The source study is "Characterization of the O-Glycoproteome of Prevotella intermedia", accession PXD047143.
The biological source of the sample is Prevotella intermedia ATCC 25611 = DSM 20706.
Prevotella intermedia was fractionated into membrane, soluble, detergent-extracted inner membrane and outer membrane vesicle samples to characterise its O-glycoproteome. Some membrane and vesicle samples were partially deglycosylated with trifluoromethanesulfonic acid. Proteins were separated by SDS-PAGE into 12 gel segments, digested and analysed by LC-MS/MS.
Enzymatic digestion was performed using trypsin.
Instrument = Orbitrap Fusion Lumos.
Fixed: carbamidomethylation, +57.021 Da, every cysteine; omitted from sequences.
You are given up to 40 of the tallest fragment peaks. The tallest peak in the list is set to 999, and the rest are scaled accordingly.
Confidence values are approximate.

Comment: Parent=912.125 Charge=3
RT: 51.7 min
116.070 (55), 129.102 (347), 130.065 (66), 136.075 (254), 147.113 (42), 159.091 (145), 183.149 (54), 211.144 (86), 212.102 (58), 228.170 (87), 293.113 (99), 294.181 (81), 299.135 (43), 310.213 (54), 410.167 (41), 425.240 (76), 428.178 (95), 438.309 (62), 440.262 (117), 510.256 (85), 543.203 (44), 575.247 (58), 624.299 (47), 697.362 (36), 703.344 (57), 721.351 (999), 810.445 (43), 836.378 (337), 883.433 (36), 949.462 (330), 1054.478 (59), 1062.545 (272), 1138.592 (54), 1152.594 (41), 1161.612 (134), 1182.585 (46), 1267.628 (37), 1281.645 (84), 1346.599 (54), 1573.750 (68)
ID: VKPLVDENGWE(+14.02)YEVLLDPNSEFK (50%) / VKPLVDE(+14.02)NGWEYEVLLDPNSEFK (25%) / VKPLVDENGWEYE(+14.02)VLLDPNSEFK (5%) / VKPLVD(+14.02)ENGWEYEVLLDPNSEFK (5%) / anything else (15%)
Localization is not certain.
Fragment annotation for the leading candidate:
721.351 → y6
129.102 → y1-18
836.378 → y7
949.462 → y8
1062.545 → y9
136.075 → imm. Y
159.091 → imm. W
1161.612 → y10
293.113 → int YE
428.178 → int PNSE
228.170 → b2
211.144 → b2-17
510.256 → y4
1281.645 → b11
294.181 → y2
425.240 → int PLVD
1573.750 → b13
438.309 → b4
212.102 → int PN
575.247 → int PNSEF
703.344 → y6-18
1138.592 → b10
310.213 → int PLV
624.299 → y5
299.135 → int PNS
147.113 → y1